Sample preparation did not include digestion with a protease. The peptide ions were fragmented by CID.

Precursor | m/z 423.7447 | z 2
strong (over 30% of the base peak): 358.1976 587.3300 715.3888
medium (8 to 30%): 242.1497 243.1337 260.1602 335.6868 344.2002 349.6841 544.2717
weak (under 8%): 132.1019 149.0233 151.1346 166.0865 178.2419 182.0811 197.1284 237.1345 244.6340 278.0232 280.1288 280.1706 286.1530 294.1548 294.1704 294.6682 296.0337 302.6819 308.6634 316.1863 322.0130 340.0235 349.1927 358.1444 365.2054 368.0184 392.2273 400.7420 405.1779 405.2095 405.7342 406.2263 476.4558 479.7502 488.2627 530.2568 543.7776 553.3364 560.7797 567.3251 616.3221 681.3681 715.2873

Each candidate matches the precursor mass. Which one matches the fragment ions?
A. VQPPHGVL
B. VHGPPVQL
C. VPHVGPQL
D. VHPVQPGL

The answer is B.

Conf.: 0.99
What each peak is: {"132.10": "y1+", "197.13": "int(PV)", "237.13": "b2+", "242.15": "y2-H2O+", "243.13": "y2-NH3+", "244.63": "b5++", "260.16": "y2+", "294.15": "b3+", "294.17": "b6++", "349.19": "b7-H2O++", "349.68": "b7-NH3++", "358.20": "b7++", "488.26": "b5+", "553.34": "y5+", "587.33": "b6+", "715.39": "b7+"}